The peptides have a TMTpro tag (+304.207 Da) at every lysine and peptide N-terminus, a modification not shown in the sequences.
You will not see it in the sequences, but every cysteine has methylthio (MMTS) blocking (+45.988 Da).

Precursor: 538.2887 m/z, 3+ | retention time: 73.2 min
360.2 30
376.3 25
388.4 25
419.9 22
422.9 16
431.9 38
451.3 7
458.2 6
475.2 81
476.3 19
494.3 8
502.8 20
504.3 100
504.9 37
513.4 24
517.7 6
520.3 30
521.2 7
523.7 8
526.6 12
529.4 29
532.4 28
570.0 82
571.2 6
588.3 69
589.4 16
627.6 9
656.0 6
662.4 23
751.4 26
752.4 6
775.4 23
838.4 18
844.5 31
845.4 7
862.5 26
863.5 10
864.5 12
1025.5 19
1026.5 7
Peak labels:
ion	m/z
y3 +GQR	360.2
y4 +D	475.2
y5 +L	588.3
y6 +Y	751.4
y6^2	376.3
y7 +S	838.4
y7^2	419.9
b3 +LED	662.4
b4 +L	775.4
b4^2	388.4
b5 +S	862.5
b5^2	431.9
b6 +Y	1025.5
b6^2	513.4
b7^2 +L	570.0
b8^2 +D	627.6
b9^2 +G	656.0
y4-NH3	458.2
b5-H2O	844.5
b5-H2O^2	422.9
b6-H2O^2	504.3
parent-H2O^3	532.4
y5 M+1	589.4
y6 M+1	752.4
b5-H2O M+1	845.4
b5 M+1	863.5
b6 M+1	1026.5
Match: LEDLSYLDGQR
Conf.: very high, 99%
Mods: only the fixed ones
Calculated mass: 1611.8429 Da
Mass error: +0.9 ppm
Intensity explained: 79%
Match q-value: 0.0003
Protein's organism: Homo sapiens
Order taken from the database: L1-D3, Q10-R11

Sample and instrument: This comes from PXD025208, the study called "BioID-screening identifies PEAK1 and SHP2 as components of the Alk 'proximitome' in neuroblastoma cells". The sample analysed here came from Homo sapiens. Sample details: strain: neuroblastoma cell line expressing inducible ALK-BirA*; material: cells; extract: streptavidin pull-down of biotinylated proteins. Proteins were cut into peptides with trypsin. MS2 spectra: CID, acquired on Orbitrap Fusion Lumos. The fragment scans are low resolution (about ±0.5 m/z).